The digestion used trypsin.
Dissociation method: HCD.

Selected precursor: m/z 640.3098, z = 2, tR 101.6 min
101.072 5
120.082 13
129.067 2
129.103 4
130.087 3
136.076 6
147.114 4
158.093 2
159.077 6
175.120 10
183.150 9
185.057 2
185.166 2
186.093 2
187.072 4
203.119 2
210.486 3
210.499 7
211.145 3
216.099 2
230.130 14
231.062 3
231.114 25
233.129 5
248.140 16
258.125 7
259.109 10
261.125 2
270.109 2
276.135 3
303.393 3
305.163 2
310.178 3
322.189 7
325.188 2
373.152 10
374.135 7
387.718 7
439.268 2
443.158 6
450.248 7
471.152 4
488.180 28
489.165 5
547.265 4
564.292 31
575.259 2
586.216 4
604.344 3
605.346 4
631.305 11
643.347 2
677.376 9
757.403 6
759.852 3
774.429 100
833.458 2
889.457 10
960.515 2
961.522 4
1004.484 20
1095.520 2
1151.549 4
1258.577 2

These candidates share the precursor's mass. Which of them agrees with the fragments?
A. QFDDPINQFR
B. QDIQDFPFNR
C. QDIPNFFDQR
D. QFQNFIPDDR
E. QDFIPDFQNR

A
Matched b and y ions stand at 11 for A, 2 for B, 2 for C, 4 for D and 4 for E.

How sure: 99%
Peaks accounted for:
y6	774.429
y4	564.292
b4-H2O	488.180
y8	1004.484
a2	248.140
immonium F	120.082
precursor-H2O^2+	631.305
y1	175.120
b2-NH3	259.109
y7	889.457
b3-H2O	373.152
y5	677.376
internal PI-CO	183.150
y6^2+	387.718
y2	322.189
y3	450.248
b2-H2O	258.125
b3-NH3	374.135
y6-NH3	757.403
a1	101.072
b4-NH3	489.165
y9	1151.549
y4-NH3	547.265
b5-NH3	586.216
b2	276.135
internal DD	231.062
internal PI	211.145
y2-NH3	305.163
internal PIN	325.188
y1-NH3	158.093